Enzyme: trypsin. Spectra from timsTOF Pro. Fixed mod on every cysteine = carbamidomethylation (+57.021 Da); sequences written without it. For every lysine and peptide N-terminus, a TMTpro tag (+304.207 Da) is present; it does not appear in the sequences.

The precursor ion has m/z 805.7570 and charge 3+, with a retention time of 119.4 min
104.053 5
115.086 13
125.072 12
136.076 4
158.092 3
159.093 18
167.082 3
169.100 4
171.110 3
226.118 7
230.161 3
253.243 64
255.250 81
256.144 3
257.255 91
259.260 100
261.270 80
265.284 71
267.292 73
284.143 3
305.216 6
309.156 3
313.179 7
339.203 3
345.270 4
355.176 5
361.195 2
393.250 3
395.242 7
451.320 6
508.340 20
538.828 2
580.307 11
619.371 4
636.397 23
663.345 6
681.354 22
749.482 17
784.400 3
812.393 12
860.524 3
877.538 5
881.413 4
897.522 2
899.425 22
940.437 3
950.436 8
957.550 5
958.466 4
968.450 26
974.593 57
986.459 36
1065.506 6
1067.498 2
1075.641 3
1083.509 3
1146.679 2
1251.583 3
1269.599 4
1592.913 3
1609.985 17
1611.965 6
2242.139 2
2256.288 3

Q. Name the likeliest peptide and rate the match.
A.
#1 GSMTMSSPWATPQLQGK (99%)

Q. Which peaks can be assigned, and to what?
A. 104.053 imm. M, 159.093 imm. W, 305.216 whole tag, 339.203 internal PQL, 355.176 internal PWA, 451.320 y1, 508.340 y2, 580.307 b3, 619.371 y3-NH3, 636.397 y3, 663.345 b4-H2O, 681.354 b4, 749.482 y4, 784.400 a5, 812.393 b5, 877.538 y5, 881.413 b6-H2O, 899.425 b6, 958.466 a7, 968.450 b7-H2O, 974.593 y6, 986.459 b7, 1065.506 b8-H2O, 1075.641 y7, 1083.509 b8, 1146.679 y8, 1251.583 b9-H2O, 1269.599 b9